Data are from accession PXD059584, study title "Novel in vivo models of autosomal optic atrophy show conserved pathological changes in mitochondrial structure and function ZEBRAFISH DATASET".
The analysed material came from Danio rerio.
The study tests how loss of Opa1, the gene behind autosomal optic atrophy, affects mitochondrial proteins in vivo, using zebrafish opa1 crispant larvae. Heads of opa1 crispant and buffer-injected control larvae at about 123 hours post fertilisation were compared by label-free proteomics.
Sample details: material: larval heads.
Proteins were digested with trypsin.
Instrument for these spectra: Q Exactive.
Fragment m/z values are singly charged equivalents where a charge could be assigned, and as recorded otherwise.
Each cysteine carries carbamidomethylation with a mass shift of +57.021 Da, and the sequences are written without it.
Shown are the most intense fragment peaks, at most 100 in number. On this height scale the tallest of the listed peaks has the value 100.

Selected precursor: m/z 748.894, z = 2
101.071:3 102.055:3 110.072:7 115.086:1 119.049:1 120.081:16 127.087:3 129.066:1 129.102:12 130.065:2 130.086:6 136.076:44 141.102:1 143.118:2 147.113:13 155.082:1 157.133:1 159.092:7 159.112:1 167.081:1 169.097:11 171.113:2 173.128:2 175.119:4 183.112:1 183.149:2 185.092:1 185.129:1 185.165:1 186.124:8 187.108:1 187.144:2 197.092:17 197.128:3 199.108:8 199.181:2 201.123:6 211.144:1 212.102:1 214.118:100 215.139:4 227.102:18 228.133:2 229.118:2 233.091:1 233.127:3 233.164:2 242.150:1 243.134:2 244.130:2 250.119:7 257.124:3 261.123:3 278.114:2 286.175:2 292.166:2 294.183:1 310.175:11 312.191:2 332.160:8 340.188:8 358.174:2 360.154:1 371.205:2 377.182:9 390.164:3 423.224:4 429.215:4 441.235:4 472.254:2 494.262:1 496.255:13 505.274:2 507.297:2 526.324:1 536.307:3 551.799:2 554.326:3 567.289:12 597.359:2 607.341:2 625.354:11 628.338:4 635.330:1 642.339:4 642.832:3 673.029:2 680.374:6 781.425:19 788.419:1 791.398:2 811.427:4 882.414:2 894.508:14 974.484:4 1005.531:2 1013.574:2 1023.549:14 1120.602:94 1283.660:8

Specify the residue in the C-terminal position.
Lysine (K).

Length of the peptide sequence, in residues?
12 residues in total.

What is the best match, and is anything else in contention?
#1 VNYPEITLAWYK (prob. 99%)

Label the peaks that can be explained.
147.113 is y1; 310.175 is y2; 496.255 is y3; 567.289 is y4; 680.374 is y5; 781.425 is y6; 894.508 is y7; 1023.549 is y8; 1120.602 is y9; 1283.660 is y10; 642.339 is y10++; 214.118 is b2; 377.182 is b3; 129.102 is y1-H2O; 130.086 is y1-NH3; 292.166 is y2-H2O; 1005.531 is y8-H2O; 551.799 is y9-H2O++; 197.092 is b2-NH3; 360.154 is b3-NH3; 186.124 is a2; 157.133 is int. LA-CO; 185.129 is int. LA; 187.144 is int. IT-CO; 197.128 is int. IT-H2O; 199.108 is int. PE-CO; 215.139 is int. IT; 227.102 is int. PE; 233.127 is int. YP-CO; 243.134 is int. EI; 250.119 is int. NY-CO; 261.123 is int. YP; 278.114 is int. NY; 286.175 is int. TLA; 340.188 is int. PEI; 371.205 is int. LAW; 390.164 is int. YPE; 441.235 is int. PEIT; 472.254 is int. TLAW; 625.354 is int. PEITLA; 102.055 is imm. E; 136.076 is imm. Y; 159.092 is imm. W

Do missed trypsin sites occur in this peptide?
No, none.